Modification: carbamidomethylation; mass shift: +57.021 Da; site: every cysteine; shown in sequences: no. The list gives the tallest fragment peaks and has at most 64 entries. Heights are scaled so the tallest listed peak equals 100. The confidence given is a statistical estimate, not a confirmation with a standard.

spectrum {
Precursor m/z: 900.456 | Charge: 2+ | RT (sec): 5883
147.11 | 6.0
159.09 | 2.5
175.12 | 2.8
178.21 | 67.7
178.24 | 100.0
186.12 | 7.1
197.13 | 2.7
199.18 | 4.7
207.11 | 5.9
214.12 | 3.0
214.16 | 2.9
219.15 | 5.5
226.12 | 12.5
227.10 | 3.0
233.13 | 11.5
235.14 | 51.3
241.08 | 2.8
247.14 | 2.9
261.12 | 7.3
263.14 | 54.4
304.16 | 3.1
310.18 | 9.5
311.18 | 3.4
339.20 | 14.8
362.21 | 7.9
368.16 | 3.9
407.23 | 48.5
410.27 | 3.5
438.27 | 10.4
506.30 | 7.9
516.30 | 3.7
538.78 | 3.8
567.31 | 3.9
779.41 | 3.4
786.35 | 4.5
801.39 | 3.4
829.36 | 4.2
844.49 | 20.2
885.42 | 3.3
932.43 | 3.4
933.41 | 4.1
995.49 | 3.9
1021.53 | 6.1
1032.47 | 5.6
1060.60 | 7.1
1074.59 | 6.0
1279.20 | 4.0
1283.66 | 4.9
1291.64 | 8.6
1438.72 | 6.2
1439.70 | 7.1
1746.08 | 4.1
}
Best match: VYVFGCTEPQLVPYK
Probability correct: 0.99
Monoisotopic mass: 1798.8964 Da
Intensity explained: 43%
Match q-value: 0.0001
Observed mass: 1798.897 Da
Labelled peaks: y1 (147.11), y2 (310.18), y3 (407.23), y4 (506.30), y7 (844.49), y9 (1074.59), y11 (1291.64), y12 (1438.72), b2 (263.14), b3 (362.21), a2 (235.14), internal VFG (304.16), internal PQL (339.20), internal PQLV (438.27)

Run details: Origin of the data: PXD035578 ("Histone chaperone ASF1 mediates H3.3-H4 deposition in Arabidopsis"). The origin of the sample is Arabidopsis thaliana. Sample details: strain: Col-0; method: IP-MS, 140 min gradient, Orbitrap. Proteolytic enzyme: trypsin. The spectra were recorded with HCD fragmentation.